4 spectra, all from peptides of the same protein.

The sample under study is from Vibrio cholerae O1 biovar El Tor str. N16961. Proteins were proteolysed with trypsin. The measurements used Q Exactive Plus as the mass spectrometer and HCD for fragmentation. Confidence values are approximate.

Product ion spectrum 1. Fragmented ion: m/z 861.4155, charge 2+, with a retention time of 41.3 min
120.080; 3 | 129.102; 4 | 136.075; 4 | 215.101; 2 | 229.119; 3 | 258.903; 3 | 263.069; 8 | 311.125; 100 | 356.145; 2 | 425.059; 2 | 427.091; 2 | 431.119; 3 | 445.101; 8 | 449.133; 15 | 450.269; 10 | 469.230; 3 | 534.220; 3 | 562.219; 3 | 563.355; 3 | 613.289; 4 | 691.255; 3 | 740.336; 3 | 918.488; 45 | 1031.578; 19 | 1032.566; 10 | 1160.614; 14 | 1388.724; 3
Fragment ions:
450.269 → y4
563.355 → y5
918.488 → y8
1031.578 → y9
1160.614 → y10
1388.724 → y12
449.133 → b4
562.219 → b5
691.255 → b6
129.102 → y1-H2O
431.119 → b4-H2O
534.220 → a5
229.119 → internal DL
263.069 → internal DM[Oxidation]
356.145 → internal PEE
469.230 → internal ELPE
120.080 → imm F
Match: ADM[Oxidation]DLELPEEIFGVK
Estimated probability: 99%
Could also be: none close

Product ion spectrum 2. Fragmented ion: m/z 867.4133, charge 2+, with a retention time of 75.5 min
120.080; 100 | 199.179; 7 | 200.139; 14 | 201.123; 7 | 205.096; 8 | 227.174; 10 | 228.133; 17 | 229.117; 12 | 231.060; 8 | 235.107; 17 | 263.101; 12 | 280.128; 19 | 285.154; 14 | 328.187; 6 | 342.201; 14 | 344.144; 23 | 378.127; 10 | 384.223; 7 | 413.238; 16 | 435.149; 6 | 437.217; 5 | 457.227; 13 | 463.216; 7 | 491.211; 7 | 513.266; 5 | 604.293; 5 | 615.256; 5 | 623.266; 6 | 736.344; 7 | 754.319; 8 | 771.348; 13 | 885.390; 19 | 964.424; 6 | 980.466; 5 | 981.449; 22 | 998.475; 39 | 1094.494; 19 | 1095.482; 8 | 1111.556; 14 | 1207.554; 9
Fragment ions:
280.128 → y3
623.266 → y6
736.344 → y7
228.133 → b2
285.154 → b3
384.223 → b4
513.266 → b5
771.348 → b7
885.390 → b8
998.475 → b9
1111.556 → b10
754.319 → b7-NH3
980.466 → b9-H2O
981.449 → b9-NH3
200.139 → a2
199.179 → internal IL-CO
201.123 → internal VE-CO
205.096 → internal FG
227.174 → internal IL
229.117 → internal VE
231.060 → internal DD
235.107 → internal DF-CO
263.101 → internal DF
342.201 → internal LLD
344.144 → internal LDD
378.127 → internal DDF
435.149 → internal DDFG
457.227 → internal LLDD
491.211 → internal LDDF
120.080 → imm F
Match: NLGVEEENILLDDFGG
Estimated probability: 99%
Could also be: none close

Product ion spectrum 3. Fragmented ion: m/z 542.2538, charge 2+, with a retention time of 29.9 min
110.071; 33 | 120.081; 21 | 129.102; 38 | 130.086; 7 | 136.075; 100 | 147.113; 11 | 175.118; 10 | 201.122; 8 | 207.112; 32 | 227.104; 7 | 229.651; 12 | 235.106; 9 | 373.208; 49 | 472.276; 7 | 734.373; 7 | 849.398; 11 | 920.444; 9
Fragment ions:
147.113 → y1
373.208 → y3
472.276 → y4
734.373 → y6
849.398 → y7
920.444 → y8
235.106 → b2
129.102 → y1-H2O
130.086 → y1-NH3
207.112 → a2
227.104 → internal PE
120.081 → imm F
136.075 → imm Y
Match: YADFDVPEK
Estimated probability: 99%
Could also be: none close

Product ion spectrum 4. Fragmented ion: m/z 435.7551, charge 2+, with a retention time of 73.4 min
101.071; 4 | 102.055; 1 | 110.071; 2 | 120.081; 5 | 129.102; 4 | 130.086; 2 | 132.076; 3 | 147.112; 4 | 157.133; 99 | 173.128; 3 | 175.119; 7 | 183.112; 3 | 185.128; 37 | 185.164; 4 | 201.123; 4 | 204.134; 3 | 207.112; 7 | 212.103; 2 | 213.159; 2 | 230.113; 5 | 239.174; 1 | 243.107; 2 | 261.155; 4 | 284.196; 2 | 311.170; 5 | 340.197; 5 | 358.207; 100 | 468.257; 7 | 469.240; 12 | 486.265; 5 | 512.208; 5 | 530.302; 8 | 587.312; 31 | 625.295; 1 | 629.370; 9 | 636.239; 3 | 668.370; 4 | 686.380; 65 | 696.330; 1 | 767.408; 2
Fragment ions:
147.112 → y1
204.134 → y2
261.155 → y3
358.207 → y4
486.265 → y5
587.312 → y6
686.380 → y7
185.128 → b2
284.196 → b3
129.102 → y1-H2O
130.086 → y1-NH3
340.197 → y4-H2O
469.240 → y5-NH3
668.370 → y7-H2O
157.133 → a2
173.128 → internal VT-CO
183.112 → internal VT-H2O
185.164 → internal IV-CO
201.123 → internal VT
212.103 → internal PGG
213.159 → internal IV
230.113 → internal TQ
101.071 → imm Q
Match: AIVTQPGGK
Estimated probability: 99%
Could also be: none close

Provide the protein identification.
Na(+)-translocating NADH-quinone reductase subunit F (nqrF, Q9X4Q8).

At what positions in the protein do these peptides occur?
AIVTQPGGK (46-54), ADMDLELPEEIFGVK (117-131), YADFDVPEK (179-187), NLGVEEENILLDDFGG (393-408).

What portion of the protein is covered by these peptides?
A total of 49 of 408 residues (12%).